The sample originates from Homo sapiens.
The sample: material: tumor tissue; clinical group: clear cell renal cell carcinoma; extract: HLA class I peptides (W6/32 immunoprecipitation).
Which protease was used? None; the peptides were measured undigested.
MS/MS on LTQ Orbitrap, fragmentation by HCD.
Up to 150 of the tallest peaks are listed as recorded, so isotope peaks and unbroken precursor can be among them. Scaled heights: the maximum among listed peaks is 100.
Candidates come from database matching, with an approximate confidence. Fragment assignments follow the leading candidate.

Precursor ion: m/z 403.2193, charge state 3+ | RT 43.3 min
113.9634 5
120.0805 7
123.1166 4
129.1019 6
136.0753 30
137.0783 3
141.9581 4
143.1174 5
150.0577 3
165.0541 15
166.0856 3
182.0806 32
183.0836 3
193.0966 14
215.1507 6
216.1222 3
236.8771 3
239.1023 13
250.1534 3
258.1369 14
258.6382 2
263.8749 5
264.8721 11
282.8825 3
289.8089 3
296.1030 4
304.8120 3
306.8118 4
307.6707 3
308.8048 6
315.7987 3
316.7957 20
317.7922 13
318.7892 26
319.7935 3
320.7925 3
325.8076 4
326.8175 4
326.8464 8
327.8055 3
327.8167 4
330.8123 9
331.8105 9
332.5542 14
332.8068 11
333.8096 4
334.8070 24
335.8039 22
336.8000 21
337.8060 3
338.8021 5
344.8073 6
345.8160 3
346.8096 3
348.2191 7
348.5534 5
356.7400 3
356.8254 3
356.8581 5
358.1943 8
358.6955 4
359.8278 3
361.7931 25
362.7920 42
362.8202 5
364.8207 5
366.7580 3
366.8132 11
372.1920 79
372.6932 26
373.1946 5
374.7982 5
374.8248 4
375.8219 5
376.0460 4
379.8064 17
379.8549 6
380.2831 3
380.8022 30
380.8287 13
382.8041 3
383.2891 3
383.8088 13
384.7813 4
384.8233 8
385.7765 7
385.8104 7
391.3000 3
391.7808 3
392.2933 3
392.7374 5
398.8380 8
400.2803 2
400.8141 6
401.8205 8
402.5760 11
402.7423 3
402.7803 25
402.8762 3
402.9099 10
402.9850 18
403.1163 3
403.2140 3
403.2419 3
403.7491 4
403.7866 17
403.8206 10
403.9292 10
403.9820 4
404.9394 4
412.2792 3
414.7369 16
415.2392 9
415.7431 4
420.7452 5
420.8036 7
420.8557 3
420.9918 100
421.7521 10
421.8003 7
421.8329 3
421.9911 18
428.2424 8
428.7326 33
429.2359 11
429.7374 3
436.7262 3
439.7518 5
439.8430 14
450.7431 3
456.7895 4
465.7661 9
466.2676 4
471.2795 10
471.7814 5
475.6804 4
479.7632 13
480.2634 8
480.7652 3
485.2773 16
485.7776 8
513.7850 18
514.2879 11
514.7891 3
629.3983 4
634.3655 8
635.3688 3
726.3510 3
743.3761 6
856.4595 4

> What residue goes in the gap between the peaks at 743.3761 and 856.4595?
Gap of 113.0834 observed, consistent with residue mass 113.0841 for leucine or isoleucine (L/I).

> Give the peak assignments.
182.0806 → y1 +Y
239.1023 → y2 +G
258.1369 → b4 2+
307.6707 → b5 2+ +V
743.3761 → b6 +E
372.1920 → b6 2+
856.4595 → b7 +I
428.7326 → b7 2+
485.2773 → b8 2+ +L
513.7850 → b9 2+ +G
726.3510 → b6-NH3
136.0753 → immonium Y
137.0783 → immonium Y 13C
183.0836 → y1 13C
258.6382 → b4 2+ 13C
372.6932 → b6 2+ 13C
373.1946 → b6 2+ 13C2
429.2359 → b7 2+ 13C
429.7374 → b7 2+ 13C2
485.7776 → b8 2+ 13C
514.2879 → b9 2+ 13C
514.7891 → b9 2+ 13C2

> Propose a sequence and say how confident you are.
RRSDVEILGY (confidence 99%)

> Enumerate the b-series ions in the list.
b4, b5, b6, b7, b8 and b9.

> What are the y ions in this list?
y1 and y2.